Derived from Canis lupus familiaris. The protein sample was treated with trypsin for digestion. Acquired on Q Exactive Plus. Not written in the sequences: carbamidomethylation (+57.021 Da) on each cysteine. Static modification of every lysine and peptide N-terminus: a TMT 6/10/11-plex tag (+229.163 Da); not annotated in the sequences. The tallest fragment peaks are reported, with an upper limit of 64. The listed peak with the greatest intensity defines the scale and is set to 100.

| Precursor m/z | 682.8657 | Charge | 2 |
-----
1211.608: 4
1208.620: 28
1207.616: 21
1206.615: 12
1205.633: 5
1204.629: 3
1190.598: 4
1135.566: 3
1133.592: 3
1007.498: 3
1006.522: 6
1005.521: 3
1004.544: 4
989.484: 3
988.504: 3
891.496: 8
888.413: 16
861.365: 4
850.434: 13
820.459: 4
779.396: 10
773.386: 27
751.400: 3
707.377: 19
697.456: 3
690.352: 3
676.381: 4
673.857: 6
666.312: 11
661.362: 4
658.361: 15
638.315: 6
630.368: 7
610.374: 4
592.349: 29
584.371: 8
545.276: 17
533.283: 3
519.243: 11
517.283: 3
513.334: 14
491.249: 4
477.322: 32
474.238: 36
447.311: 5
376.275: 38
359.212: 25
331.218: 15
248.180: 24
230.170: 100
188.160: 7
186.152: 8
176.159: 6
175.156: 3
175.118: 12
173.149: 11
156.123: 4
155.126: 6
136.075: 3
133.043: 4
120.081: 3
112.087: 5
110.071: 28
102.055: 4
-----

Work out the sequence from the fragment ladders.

The 2+ precursor ion, m/z 682.8657, has neutral mass 1363.717 Da.

y ladder (C-terminus first), start = water + proton (19.018):
y1 376.275: +357.257 = K(+229.16)
y2 477.322: +101.047 = T
y3 592.349: +115.027 = D
y4 707.377: +115.028 = tentatively D
y5 820.459: +113.082 = L/I
y6 891.496: +71.037 = A
y7 1006.522: +115.026 = D
Last y -> MH+ (whole peptide): 358.20 = E with the terminal +229.16

The b series is read from the N-terminus and starts from a proton (1.007):
b1 359.212: +358.205 = E with the terminal +229.16
b2 474.238: +115.026 = D
b3 545.276: +71.038 = A
b4 658.361: +113.085 = L/I
b5 773.386: +115.025 = tentatively D
b6 888.413: +115.027 = D
End of the b ladder to MH+ - H2O: 458.30 = a gap consistent with K(+229.16) + T

These singly charged ions give only part of the sequence: EDAL[gap 115.025]DTK. L stands for leucine or isoleucine, which have the same mass.

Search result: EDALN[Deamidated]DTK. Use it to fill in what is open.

Gap 115.025 -> N[Deamidated] (115.027)
Its calculated mass is 1363.724 Da, and the precursor gives 1363.717.

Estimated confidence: 99%
Fragment matches: 102.055 (immonium E), 230.170 (cleaved tag), 331.218 (a1), 359.212 (b1), 376.275 (y1), 474.238 (b2), 477.322 (y2), 517.283 (a3), 545.276 (b3), 592.349 (y3), 630.368 (a4), 658.361 (b4), 673.857 (parent-H2O++), 690.352 (y4-NH3), 707.377 (y4), 773.386 (b5), 820.459 (y5), 888.413 (b6), 891.496 (y6), 988.504 (y7-H2O), 1006.522 (y7)